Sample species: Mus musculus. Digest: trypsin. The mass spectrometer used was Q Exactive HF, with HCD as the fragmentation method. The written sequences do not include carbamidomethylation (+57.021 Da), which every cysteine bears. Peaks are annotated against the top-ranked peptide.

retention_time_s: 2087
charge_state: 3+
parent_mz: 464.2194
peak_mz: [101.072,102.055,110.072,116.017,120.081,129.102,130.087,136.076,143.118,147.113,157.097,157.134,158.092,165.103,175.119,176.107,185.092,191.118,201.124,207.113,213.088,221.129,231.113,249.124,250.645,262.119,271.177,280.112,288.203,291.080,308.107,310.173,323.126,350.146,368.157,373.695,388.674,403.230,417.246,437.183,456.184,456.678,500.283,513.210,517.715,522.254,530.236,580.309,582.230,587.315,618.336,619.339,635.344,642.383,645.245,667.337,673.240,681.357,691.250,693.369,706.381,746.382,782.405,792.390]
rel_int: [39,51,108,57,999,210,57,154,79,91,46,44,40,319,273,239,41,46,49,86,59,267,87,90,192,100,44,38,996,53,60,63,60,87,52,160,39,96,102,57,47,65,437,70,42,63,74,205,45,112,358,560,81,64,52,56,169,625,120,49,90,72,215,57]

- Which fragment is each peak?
  a1 = 102.055, imm. H = 110.072, imm. Y = 136.076, y1-NH3 = 158.092, y1 = 175.119, b2-H2O = 213.088, y4++ = 250.645, y2-NH3 = 271.177, y2 = 288.203, b3-H2O = 350.146, b3 = 368.157, y3 = 403.230, b7-H2O++ = 437.183, y4 = 500.283, b4-H2O = 513.210, y5 = 587.315, b5-H2O = 673.240, b5 = 691.250

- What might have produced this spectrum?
  ETHYCLSPDIR (confident)

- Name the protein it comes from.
  E3 ubiquitin-protein ligase RNF213 (Rnf213, E9Q555), residues 1184 to 1194.

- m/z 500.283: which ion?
  The annotation at m/z 500.283 is y4, which stands for the last 4 residues (PDIR), charge 1+.

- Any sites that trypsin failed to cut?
  None.